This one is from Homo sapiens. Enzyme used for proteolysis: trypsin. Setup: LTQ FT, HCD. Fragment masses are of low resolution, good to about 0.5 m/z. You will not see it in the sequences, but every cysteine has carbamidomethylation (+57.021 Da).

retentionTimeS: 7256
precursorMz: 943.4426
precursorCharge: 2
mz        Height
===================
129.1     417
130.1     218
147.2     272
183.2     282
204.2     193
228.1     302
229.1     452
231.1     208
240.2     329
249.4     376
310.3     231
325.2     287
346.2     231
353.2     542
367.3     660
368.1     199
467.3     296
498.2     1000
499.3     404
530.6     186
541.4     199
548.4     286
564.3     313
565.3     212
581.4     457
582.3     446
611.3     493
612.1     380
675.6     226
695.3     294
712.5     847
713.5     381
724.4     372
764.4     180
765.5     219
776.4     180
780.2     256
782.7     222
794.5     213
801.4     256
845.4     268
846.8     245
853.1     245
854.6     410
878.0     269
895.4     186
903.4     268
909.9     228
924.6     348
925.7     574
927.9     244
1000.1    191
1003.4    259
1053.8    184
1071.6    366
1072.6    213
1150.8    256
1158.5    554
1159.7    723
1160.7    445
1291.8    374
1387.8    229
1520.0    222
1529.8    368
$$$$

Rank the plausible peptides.
[Gln->pyro-Glu]-QQLNNM[Oxidation]SFAEIIMGYK [99%]

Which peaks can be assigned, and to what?
147.2 is y1, 310.3 is y2, 367.3 is y3, 498.2 is y4, 611.3 is y5, 724.4 is y6, 924.6 is y8, 1071.6 is y9, 1158.5 is y10, 240.2 is b2, 353.2 is b3, 467.3 is b4, 581.4 is b5, 129.1 is y1-H2O, 564.3 is b5-NH3, 325.2 is a3, 368.1 is y3+i, 499.3 is y4+i, 1072.6 is y9+i

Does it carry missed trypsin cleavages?
No.

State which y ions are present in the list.
y1, y2, y3, y4, y5, y6, y8, y9 and y10.

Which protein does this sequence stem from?
Signal transducer and activator of transcription 3 (STAT3, P40763), residues 643 to 658.

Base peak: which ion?
At m/z 498.2: y4, corresponding to the last 4 residues (MGYK), charge 1+.